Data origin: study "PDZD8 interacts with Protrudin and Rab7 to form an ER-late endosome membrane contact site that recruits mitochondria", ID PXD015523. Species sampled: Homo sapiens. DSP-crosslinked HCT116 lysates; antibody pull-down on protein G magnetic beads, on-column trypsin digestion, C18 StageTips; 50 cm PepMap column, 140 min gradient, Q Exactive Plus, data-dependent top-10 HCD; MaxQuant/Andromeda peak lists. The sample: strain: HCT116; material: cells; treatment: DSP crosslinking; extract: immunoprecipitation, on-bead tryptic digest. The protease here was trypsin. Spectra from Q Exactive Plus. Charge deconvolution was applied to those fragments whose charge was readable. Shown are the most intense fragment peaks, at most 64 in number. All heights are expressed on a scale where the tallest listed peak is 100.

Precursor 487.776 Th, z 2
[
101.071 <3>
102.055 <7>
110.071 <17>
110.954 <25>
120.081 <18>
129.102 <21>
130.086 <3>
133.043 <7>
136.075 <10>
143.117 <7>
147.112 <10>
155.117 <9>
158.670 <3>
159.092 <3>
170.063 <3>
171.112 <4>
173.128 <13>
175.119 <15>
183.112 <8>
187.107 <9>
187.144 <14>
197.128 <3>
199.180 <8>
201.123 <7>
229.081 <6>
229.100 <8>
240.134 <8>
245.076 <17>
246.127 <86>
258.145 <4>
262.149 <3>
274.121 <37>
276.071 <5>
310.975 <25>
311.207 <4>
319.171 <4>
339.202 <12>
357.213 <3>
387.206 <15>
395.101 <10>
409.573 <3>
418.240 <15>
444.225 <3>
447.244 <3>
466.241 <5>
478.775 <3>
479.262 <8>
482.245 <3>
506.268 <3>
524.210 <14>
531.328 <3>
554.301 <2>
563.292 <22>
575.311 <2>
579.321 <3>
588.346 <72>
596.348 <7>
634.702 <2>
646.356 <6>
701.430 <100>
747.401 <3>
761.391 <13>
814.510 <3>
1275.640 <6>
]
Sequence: C(cam)LLGIVGSR
Confidence in the match: 99%
Runners-up: none found
Modifications: carbamidomethylation on C1
Molecular formula: C41H75N13O12S
Explained intensity: 50%
Bonds covered: 8 of 8
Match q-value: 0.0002
Residues whose order the peaks leave open: none
Fragment matches:
[
101.071 <3> (?)
102.055 <7> (?)
110.071 <17> (?)
110.954 <25> (?)
120.081 <18> (?)
129.102 <21> (?)
130.086 <3> (?)
133.043 <7> (a1)
136.075 <10> (?)
143.117 <7> (int. LG-CO)
147.112 <10> (?)
155.117 <9> (?)
158.670 <3> (?)
159.092 <3> (?)
170.063 <3> (?)
171.112 <4> (int. LG)
173.128 <13> (?)
175.119 <15> (y1)
183.112 <8> (?)
187.107 <9> (?)
187.144 <14> (?)
197.128 <3> (?)
199.180 <8> (?)
201.123 <7> (?)
229.081 <6> (?)
229.100 <8> (?)
240.134 <8> (?)
245.076 <17> (?)
246.127 <86> (a2)
258.145 <4> (?)
262.149 <3> (y2)
274.121 <37> (b2)
276.071 <5> (?)
310.975 <25> (?)
311.207 <4> (?)
319.171 <4> (y3)
339.202 <12> (?)
357.213 <3> (int. IVGS)
387.206 <15> (b3)
395.101 <10> (?)
409.573 <3> (?)
418.240 <15> (y4)
444.225 <3> (b4)
447.244 <3> (?)
466.241 <5> (?)
478.775 <3> (parent-H2O²⁺)
479.262 <8> (parent-NH3²⁺)
482.245 <3> (?)
506.268 <3> (?)
524.210 <14> (?)
531.328 <3> (y5)
554.301 <2> (?)
563.292 <22> (?)
575.311 <2> (?)
579.321 <3> (?)
588.346 <72> (y6)
596.348 <7> (?)
634.702 <2> (?)
646.356 <6> (?)
701.430 <100> (y7)
747.401 <3> (?)
761.391 <13> (?)
814.510 <3> (y8)
1275.640 <6> (?)
]